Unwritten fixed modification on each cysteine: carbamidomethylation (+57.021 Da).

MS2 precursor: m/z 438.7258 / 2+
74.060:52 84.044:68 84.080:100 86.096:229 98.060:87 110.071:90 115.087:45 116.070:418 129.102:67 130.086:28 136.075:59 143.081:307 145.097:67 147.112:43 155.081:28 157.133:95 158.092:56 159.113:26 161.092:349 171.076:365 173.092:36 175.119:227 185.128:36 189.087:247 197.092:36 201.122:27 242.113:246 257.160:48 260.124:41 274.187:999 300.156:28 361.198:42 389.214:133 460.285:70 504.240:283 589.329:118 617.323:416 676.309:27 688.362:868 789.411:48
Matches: {"STALDDVR": 0.99}
Mods: none; Theoretical neutral mass: 875.4349 Da; Error: +2.5 ppm; Share of listed intensity explained: 75%; Cleavages seen: 7 of 7; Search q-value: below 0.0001; Protein match: Transmembrane protein (TGME49_238150, A0A125YRJ5); Residues: 121-128; Taxon: Toxoplasma gondii; Observed mass: 875.437 Da; Residues whose order the peaks leave open: none
Marked peaks: 175.119: y1, 274.187: y2, 389.214: y3, 504.240: y4, 617.323: y5, 688.362: y6, 789.411: y7, 189.087: b2, 260.124: b3, 158.092: y1-NH3, 257.160: y2-NH3, 171.076: b2-H2O, 242.113: b3-H2O, 161.092: a2, 145.097: int(TA-CO), 155.081: int(TA-H2O), 157.133: int(AL-CO), 173.092: int(TA), 185.128: int(AL), 300.156: int(ALD), 74.060: Imm-T, 86.096: Imm-L/I

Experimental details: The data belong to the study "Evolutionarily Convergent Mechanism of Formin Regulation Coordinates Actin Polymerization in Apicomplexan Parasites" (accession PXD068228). The sample derives from Toxoplasma gondii ME49. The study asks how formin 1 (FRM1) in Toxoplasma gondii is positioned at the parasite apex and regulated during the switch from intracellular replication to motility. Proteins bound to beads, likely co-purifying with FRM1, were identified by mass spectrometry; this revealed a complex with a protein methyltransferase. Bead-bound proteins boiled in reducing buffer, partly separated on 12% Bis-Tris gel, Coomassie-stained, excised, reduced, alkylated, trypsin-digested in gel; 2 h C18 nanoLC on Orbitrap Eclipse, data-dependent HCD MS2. Sample details: strain: ME49; extract: in-gel tryptic digest. Cleaved with trypsin. Acquired on Orbitrap Eclipse.